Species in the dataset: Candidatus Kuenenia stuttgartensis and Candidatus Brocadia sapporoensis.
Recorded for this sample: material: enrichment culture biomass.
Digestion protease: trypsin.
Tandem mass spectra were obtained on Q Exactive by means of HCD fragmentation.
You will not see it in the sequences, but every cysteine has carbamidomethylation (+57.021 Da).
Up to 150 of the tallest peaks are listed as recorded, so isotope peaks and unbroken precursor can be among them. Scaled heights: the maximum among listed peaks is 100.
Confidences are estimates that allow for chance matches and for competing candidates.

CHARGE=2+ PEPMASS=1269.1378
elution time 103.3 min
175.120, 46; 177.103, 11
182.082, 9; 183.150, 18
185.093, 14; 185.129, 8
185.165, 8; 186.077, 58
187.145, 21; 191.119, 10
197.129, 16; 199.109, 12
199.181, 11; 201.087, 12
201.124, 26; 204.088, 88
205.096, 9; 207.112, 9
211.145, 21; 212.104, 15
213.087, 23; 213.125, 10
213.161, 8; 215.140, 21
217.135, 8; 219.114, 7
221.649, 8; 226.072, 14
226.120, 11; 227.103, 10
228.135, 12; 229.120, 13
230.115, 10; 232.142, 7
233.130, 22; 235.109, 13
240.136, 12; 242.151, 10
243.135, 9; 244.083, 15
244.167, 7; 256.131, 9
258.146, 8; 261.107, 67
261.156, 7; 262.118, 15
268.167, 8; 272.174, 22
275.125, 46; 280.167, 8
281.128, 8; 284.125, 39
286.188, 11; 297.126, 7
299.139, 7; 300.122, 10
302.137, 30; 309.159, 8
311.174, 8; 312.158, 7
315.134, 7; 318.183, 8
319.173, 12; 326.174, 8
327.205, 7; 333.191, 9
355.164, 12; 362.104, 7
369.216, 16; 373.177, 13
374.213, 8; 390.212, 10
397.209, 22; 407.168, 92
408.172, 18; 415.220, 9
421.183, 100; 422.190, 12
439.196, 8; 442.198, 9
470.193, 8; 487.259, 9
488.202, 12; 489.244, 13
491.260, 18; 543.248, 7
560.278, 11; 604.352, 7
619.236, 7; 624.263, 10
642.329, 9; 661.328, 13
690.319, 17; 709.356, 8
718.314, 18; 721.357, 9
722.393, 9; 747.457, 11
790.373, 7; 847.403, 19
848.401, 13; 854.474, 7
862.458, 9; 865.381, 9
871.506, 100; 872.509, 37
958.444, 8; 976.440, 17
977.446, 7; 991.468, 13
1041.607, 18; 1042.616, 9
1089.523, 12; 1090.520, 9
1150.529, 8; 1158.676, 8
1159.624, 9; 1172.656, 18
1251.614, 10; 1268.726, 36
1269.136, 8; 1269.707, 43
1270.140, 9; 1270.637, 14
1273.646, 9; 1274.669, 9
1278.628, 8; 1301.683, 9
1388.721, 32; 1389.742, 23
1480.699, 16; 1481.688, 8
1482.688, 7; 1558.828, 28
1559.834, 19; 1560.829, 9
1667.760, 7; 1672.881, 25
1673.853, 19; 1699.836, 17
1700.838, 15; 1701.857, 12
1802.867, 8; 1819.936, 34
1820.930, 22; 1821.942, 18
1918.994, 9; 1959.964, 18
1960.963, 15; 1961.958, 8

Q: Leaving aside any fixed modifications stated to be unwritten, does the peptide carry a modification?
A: No, nothing to report.

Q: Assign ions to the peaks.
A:
m/z 175.120: y1 +R
m/z 232.142: y2 +G
m/z 319.173: y3 +S
m/z 390.212: y4 +A
m/z 491.260: y5 +T
m/z 604.352: y6 +L
m/z 871.506: y9 +PGL
m/z 1041.607: y11 +GI
m/z 1172.656: y12 +M
m/z 1301.683: y13 +E
m/z 1388.721: y14 +S
m/z 1558.828: y16 +GL
m/z 1672.881: y17 +N
m/z 1819.936: y18 +F
m/z 1918.994: y19 +V
m/z 258.146: b2 +KE
m/z 373.177: b3 +D
m/z 488.202: b4 +D
m/z 619.236: b5 +M
m/z 718.314: b6 +V
m/z 865.381: b7 +F
m/z 854.474: y9-NH3
m/z 240.136: b2-H2O
m/z 355.164: b3-H2O
m/z 470.193: b4-H2O
m/z 958.444: b18-H2O²⁺
m/z 690.319: a6
m/z 1269.136: parent²⁺
m/z 268.167: int. GIP
m/z 362.104: int. DDM
m/z 872.509: y9 13C
m/z 1042.616: y11 13C
m/z 1559.834: y16 13C
m/z 1560.829: y16 13C2
m/z 1820.930: y18 13C
m/z 1821.942: y18 13C2

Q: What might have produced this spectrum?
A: KEDDMVFNGLSEMGIPGLLTASGR (0.90)

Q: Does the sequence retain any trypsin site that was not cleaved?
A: The number of missed sites is 1: after K1.

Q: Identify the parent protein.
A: Diheme-cytochrome-encapsulin shell fusion protein (enc, Q1Q6L7, Kuenenia stuttgartiensis), residues 208 to 231; it is shared, with other genes numbering 1.